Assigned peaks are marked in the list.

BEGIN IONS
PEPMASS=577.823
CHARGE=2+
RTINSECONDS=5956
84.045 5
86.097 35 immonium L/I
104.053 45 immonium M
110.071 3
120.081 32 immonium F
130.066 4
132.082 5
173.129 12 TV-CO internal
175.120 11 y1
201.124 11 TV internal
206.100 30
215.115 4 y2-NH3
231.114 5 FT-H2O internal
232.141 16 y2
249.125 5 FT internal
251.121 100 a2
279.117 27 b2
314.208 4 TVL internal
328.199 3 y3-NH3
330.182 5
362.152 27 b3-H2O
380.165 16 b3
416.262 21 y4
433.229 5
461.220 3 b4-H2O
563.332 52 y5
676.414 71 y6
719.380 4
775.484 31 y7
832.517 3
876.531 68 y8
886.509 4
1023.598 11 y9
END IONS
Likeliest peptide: MFTVLFAIGR
Confidence in the match: confident
Modifications: none
Bond coverage: 8 of 9
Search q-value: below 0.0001
Residues the ladder does not order: A7-I8

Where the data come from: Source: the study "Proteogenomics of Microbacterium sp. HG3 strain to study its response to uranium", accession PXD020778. Sample origin: Microbacterium sp. Sample details: strain: HG3. Enzyme used for proteolysis: trypsin. The data come from Q Exactive HF.